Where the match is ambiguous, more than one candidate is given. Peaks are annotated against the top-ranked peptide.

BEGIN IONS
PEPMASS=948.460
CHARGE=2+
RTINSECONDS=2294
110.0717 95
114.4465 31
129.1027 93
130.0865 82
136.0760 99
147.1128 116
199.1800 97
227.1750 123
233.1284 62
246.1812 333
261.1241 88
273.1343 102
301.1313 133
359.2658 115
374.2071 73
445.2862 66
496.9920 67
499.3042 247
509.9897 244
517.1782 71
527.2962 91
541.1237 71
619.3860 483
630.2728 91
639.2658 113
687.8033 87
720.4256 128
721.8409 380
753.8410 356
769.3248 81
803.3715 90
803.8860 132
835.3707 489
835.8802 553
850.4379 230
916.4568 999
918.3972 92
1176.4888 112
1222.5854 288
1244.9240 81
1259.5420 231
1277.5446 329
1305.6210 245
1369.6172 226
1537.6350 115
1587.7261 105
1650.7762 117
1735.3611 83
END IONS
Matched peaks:
- 916.4568: parent-CH4SO^2+
- 835.3707: y13^2+
- 619.3860: y5
- 721.8409: y12-CH4SO^2+
- 753.8410: y12^2+
- 246.1812: y2
- 1277.5446: b10
- 1222.5854: y10
- 499.3042: a4
- 1305.6210: y11-CH4SO
- 1259.5420: b10-H2O
- 1369.6172: y11
- 301.1313: int YH
- 720.4256: y6
- 227.1750: b2
- 147.1128: y1
- 359.2658: y3
- 1537.6350: b12
- 639.2658: b10^2+
- 1176.4888: b9
- 273.1343: int YH-CO
- 136.0760: imm(Y)
- 199.1800: a2
- 110.0717: imm(H)
- 129.1027: y1-H2O
- 918.3972: b7
- 630.2728: b10-H2O^2+
- 527.2962: b4
- 803.3715: y13-CH4SO^2+
- 261.1241: int PY
- 687.8033: b11^2+
- 130.0865: y1-NH3
- 769.3248: b12^2+
- 374.2071: int PYL
- 233.1284: int PY-CO
Interpretation: IIYHM[+15.9949]DEEETPYLVK
Conf.: very high
Calculated monoisotopic mass: 1894.9023 Da
Bonds covered: 11 of 14
Neutral mass: 1894.905 Da
Order not shown by the fragments: D6-E7

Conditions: Taxon: Homo sapiens. Proteolysis was carried out with trypsin. Fragmentation was done with HCD.